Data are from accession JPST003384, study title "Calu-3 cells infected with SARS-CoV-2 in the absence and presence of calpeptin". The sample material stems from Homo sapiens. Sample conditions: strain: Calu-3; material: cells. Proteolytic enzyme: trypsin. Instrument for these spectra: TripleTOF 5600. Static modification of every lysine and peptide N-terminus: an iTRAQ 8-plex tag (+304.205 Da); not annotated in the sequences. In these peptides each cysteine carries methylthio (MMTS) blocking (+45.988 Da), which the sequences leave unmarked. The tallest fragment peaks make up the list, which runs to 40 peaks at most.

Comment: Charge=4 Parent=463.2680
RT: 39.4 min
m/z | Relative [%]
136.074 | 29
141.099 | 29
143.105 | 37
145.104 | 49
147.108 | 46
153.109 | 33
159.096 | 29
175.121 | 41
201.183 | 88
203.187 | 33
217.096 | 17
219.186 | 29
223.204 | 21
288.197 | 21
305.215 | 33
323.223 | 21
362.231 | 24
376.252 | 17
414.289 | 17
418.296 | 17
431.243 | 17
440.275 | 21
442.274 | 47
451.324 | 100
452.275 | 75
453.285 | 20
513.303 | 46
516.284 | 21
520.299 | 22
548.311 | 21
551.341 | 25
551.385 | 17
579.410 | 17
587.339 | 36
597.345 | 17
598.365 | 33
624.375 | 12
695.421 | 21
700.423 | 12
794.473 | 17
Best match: HAPLADQILAGNAVR (prob. 99%)
Modifications: only the fixed ones | Calculated monoisotopic mass: 1849.0477 Da | Precursor mass error: -2.6 ppm | Cleavages seen: 7 of 14 | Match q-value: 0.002 | Source protein: Bystin (BYSL, Q13895) | Protein positions: 16-30 | Organism: Homo sapiens | Neutral mass: 1849.043 Da | Order not fixed by the main ion series: P3-L4, D6-I8, L9-A10, G11-V14
Ion assignments:
175.121,y(1)
516.284,y(5)
700.423,y(7)
442.274,b(1)
513.303,b(2)
362.231,b(4)^2+
794.473,b(5)
305.215,intact tag